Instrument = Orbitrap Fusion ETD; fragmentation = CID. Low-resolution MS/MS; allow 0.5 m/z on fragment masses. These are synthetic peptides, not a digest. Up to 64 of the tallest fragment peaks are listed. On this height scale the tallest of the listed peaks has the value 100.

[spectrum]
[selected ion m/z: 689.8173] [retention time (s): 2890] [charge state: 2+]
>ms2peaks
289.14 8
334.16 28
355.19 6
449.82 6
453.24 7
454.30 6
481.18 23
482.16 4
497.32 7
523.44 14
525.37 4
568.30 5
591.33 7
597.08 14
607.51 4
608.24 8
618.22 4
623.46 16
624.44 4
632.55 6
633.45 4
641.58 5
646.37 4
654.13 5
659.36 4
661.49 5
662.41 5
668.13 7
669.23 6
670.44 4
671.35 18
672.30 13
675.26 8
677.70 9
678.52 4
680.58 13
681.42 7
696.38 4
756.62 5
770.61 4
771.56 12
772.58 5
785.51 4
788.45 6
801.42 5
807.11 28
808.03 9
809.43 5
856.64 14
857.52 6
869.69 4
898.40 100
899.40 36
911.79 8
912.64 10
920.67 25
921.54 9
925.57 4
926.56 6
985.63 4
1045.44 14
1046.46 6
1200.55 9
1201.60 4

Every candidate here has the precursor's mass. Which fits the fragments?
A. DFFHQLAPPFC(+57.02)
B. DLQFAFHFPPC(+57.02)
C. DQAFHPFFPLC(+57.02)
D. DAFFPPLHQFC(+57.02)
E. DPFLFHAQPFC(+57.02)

Select D (DAFFPPLHQFC(+57.02)).

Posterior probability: 0.99
Fragment assignments:
b3: 334.16
y7^2+: 449.82
a4: 453.24
b4: 481.18
b4 isotope: 482.16
y8^2+: 523.44
y4: 591.33
y9^2+: 597.08
b6: 675.26
precursor-18^2+: 680.58
b7: 788.45
y6: 801.42
y7: 898.40
y7 isotope: 899.40
b8: 925.57
y8: 1045.44
y8 isotope: 1046.46
b10: 1200.55
b10 isotope: 1201.60